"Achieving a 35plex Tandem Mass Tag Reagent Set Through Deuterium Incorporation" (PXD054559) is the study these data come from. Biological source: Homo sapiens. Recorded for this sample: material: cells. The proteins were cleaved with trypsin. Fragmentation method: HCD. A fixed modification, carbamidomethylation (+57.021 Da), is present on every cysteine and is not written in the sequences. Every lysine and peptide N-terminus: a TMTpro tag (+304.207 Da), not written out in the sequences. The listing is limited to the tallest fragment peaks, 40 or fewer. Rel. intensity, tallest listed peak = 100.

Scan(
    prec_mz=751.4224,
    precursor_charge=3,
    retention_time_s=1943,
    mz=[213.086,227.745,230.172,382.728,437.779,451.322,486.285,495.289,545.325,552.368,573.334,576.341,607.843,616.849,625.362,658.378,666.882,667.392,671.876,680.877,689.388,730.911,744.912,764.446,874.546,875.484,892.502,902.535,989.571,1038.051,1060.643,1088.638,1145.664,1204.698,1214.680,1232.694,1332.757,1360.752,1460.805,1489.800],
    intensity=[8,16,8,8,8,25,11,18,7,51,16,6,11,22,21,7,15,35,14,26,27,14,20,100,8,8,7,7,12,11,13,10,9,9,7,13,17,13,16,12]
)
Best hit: RDINVSVGSQQPDTK, 99%
Molecular formula: C83[13C]14H164N24[15N]4O32 | Bond coverage: 11 of 14 | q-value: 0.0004 | Taxon: Homo sapiens | Observed mass: 2251.245 Da | Order not fixed by the main ion series: R1-D2, I3-V5
Fragment matches:
451.322  y1
552.368  y2
667.392  y3
764.446  y4
382.728  y4(2+)
892.502  y5
576.341  b2
902.535  b5
989.571  b6
495.289  b6(2+)
1088.638  b7
1145.664  b8
573.334  b8(2+)
1232.694  b9
616.849  b9(2+)
1360.752  b10
680.877  b10(2+)
744.912  b11(2+)
875.484  y5-17
486.285  b6-18(2+)
1214.680  b9-18
607.843  b9-18(2+)
671.876  b10-18(2+)
874.546  a5
1060.643  a7
1204.698  a9
1332.757  a10
213.086  internal PD